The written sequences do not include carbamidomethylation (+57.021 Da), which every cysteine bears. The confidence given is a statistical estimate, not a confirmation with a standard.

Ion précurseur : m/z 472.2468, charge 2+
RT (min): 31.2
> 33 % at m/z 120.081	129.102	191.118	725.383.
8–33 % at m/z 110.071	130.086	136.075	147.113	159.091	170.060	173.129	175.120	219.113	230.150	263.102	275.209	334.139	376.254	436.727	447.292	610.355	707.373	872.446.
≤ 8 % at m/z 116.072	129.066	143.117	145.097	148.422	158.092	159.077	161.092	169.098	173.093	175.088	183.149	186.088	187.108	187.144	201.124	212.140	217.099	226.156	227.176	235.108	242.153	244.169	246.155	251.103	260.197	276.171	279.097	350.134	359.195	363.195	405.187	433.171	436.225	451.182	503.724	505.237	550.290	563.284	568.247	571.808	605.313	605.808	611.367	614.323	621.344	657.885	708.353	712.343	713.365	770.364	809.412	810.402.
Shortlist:
#1 AFDYATKK	near certain, 99%
Modified residues: none | Formula: C44H66N10O13 | Theoretical neutral mass: 942.4811 Da | Precursor error: -2.2 ppm | Bond coverage: 7 of 7 | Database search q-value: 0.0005 | Cleavage: one end was not made by the enzyme
Identified fragments:
immonium F 120.081
y1-H2O 129.102
y1-NH3 130.086
immonium Y 136.075
internal AT-CO 145.097
y1 147.113
internal AT 173.093
a2 191.118
internal TK-H2O 212.140
b2 219.113
internal TK 230.150
internal YA 235.108
internal DY-CO 251.103
internal FD 263.102
y2 275.209
internal DY 279.097
b3 334.139
internal DYA 350.134
y6^2 363.195
y3 376.254
y7^2 436.727
y4 447.292
internal DYAT 451.182
y5 610.355
y6-H2O 707.373
y6-NH3 708.353
y6 725.383
y7 872.446

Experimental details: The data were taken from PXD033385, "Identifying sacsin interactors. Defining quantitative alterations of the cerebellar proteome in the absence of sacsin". Organisms in this study: Homo sapiens and Mus musculus. Sample conditions: strain: C57BL/6; material: cerebellum; genotype: wild type; extract: whole tissue lysate (8 M urea); method: Orbitrap Exploris 480. Peptides were generated by digestion with trypsin. The fragmentation method was HCD.